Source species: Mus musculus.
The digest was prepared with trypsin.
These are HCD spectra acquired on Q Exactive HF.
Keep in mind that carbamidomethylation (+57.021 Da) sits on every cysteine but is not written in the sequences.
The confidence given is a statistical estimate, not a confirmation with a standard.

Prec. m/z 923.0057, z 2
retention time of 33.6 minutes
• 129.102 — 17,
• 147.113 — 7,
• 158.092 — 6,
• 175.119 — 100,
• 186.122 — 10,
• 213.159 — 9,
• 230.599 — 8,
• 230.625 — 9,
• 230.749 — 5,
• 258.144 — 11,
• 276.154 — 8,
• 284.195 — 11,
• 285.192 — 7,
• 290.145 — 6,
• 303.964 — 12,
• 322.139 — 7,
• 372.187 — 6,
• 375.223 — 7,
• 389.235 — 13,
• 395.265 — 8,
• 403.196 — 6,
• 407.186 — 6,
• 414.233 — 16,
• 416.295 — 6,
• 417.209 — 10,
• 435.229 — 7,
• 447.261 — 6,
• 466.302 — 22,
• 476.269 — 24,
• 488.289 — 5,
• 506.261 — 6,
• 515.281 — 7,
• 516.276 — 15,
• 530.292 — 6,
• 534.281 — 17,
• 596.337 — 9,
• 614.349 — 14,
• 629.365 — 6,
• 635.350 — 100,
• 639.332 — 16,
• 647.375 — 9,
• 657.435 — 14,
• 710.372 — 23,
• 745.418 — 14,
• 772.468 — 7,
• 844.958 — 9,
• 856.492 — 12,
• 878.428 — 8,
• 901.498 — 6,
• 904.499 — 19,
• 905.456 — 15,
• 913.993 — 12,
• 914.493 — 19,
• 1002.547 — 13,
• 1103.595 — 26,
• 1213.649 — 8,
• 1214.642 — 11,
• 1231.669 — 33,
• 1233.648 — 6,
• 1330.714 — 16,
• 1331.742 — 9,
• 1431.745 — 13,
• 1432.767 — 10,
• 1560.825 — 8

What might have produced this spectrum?
  VGKETVQTTEDQILKR	near certain

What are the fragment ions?
a_2 at 129.102, y_1-NH3 at 158.092, y_1 at 175.119, GK internal at 186.122, KE internal at 258.144, b_3 at 285.192, b_4 at 414.233, y_3 at 416.295, b_5 at 515.281, b_6-H2O at 596.337, b_6 at 614.349, y_5 at 657.435, y_6 at 772.468, y_14++ at 844.958, y_7 at 901.498, precursor-H2O++ at 913.993, precursor-NH3++ at 914.493, y_8 at 1002.547, y_9 at 1103.595, y_10-H2O at 1213.649, y_10-NH3 at 1214.642, y_10 at 1231.669, y_11 at 1330.714, y_12 at 1431.745, y_13 at 1560.825

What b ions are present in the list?
b3, b4, b5 and b6.

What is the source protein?
Vinculin (Vcl, Q64727), residues 57 to 72 (shared; other genes: 1).

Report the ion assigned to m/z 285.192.
The peak at m/z 285.192 belongs to b_3, i.e. the first 3 residues (VGK), charge 1+.

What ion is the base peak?
The peak at m/z 175.119 comes from y_1, that is, the last residue (R), charge 1+.